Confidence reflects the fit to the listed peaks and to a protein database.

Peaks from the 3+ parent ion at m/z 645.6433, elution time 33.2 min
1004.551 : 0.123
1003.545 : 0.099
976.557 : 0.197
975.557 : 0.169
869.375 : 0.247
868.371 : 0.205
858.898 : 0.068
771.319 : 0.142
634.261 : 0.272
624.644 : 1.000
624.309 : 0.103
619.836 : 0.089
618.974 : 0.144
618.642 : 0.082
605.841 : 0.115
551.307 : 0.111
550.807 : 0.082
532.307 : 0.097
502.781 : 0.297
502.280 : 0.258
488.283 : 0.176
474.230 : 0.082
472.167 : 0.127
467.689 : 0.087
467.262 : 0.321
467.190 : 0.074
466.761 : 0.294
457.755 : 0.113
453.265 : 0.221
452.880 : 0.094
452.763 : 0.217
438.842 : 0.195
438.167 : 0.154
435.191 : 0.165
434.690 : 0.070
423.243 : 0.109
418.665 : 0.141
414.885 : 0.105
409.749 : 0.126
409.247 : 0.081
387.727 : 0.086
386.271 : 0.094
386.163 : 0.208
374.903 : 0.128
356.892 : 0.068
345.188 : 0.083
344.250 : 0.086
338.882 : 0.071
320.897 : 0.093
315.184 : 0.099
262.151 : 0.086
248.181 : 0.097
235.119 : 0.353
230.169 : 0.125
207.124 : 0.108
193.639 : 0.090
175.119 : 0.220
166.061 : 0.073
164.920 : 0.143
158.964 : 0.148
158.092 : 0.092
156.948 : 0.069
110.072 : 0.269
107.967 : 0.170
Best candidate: [TMT6plex]-RYPAGASAPHC[Carbamidomethyl]EM[Oxidation]SR - 99%
PTMs: a TMT 6/10/11-plex tag on the N-terminus, carbamidomethylation on C11 and oxidation on M13
Chemical formula: C77[13C]4H128N25[15N]O25S2
Monoisotopic mass: 1933.9090 Da
Bonds covered: 8 of 14
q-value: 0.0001
Fragment matches:
1004.551 : 0.123 = b(8) isotope
1003.545 : 0.099 = b(8)
976.557 : 0.197 = a(8) isotope
975.557 : 0.169 = a(8)
869.375 : 0.247 = ?
868.371 : 0.205 = y(7)-64
858.898 : 0.068 = ?
771.319 : 0.142 = y(6)-64
634.261 : 0.272 = y(5)-64
624.644 : 1.000 = ?
624.309 : 0.103 = parent-64(3+)
619.836 : 0.089 = ?
618.974 : 0.144 = ?
618.642 : 0.082 = ?
605.841 : 0.115 = ?
551.307 : 0.111 = b(9)(2+) isotope
550.807 : 0.082 = b(9)(2+)
532.307 : 0.097 = b(2)-17
502.781 : 0.297 = b(8)(2+) isotope
502.280 : 0.258 = b(8)(2+)
488.283 : 0.176 = ?
474.230 : 0.082 = y(4)-64
472.167 : 0.127 = ?
467.689 : 0.087 = ?
467.262 : 0.321 = b(7)(2+) isotope
467.190 : 0.074 = ?
466.761 : 0.294 = b(7)(2+)
457.755 : 0.113 = b(7)-18(2+)
453.265 : 0.221 = ?
452.880 : 0.094 = ?
452.763 : 0.217 = ?
438.842 : 0.195 = ?
438.167 : 0.154 = ?
435.191 : 0.165 = ?
434.690 : 0.070 = ?
423.243 : 0.109 = b(6)(2+)
418.665 : 0.141 = ?
414.885 : 0.105 = ?
409.749 : 0.126 = ?
409.247 : 0.081 = ?
387.727 : 0.086 = b(5)(2+)
386.271 : 0.094 = b(1)
386.163 : 0.208 = ?
374.903 : 0.128 = ?
356.892 : 0.068 = ?
345.188 : 0.083 = y(3)-64
344.250 : 0.086 = ?
338.882 : 0.071 = ?
320.897 : 0.093 = ?
315.184 : 0.099 = b(3)-17(2+)
262.151 : 0.086 = y(2)
248.181 : 0.097 = ?
235.119 : 0.353 = ?
230.169 : 0.125 = whole tag
207.124 : 0.108 = ?
193.639 : 0.090 = b(1)(2+)
175.119 : 0.220 = y(1)
166.061 : 0.073 = ?
164.920 : 0.143 = ?
158.964 : 0.148 = ?
158.092 : 0.092 = y(1)-17
156.948 : 0.069 = ?
110.072 : 0.269 = immonium H
107.967 : 0.170 = ?

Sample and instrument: Biological source: Mus musculus. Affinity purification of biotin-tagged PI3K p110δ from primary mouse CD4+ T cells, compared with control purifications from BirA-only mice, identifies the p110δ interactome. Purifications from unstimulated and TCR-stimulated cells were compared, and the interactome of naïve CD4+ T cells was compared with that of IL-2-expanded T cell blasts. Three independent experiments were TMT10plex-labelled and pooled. Sample conditions: material: CD4+ T cell blasts; extract: streptavidin affinity purification; mixed: p110δ-AviTag vs control pull-down, unstimulated vs TCR-stimulated. Peptides were produced with trypsin as the protease. Setup: Q Exactive Plus, HCD.